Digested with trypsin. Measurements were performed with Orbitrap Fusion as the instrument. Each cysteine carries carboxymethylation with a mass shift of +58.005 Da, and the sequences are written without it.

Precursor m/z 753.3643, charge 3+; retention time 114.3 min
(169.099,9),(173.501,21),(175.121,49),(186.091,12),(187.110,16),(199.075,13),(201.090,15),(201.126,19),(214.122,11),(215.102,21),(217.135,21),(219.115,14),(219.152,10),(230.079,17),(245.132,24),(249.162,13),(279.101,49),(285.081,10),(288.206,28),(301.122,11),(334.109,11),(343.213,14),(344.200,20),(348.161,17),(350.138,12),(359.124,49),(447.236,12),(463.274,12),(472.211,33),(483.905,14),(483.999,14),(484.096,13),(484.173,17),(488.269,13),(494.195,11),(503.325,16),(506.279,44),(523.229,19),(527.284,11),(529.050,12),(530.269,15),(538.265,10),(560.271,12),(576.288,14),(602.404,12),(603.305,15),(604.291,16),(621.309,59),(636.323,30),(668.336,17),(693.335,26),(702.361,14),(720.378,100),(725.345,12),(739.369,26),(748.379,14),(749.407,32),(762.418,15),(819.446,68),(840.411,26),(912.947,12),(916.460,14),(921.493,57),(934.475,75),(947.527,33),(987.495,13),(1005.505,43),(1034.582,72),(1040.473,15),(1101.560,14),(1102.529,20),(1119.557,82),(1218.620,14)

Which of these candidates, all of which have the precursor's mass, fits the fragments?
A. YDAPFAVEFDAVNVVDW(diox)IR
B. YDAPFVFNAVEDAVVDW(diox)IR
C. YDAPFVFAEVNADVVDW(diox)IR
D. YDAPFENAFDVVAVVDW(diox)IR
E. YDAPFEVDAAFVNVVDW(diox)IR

YDAPFVFAEVNADVVDW(diox)IR, option C. b and y ions with a match: 10 for A, 10 for B, 14 for C, 8 for D and 8 for E.

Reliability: 0.90
Annotation:
  169.099 AP internal
  175.121 y1
  186.091 NA internal
  201.090 AE internal
  214.122 VN internal
  219.115 FA internal
  245.132 y3-17^2
  279.101 b2
  288.206 y2
  334.109 DW(diox) internal
  344.200 PFV internal
  348.161 FAE internal
  350.138 b3
  488.269 y3-18
  506.279 y3
  621.309 y4
  693.335 b6
  702.361 y5-18
  720.378 y5
  819.446 y6
  840.411 b7
  916.460 y7-18
  934.475 y7
  987.495 y8-18
  1005.505 y8
  1040.473 b9
  1101.560 y9-18
  1102.529 y9-17
  1119.557 y9
  1218.620 y10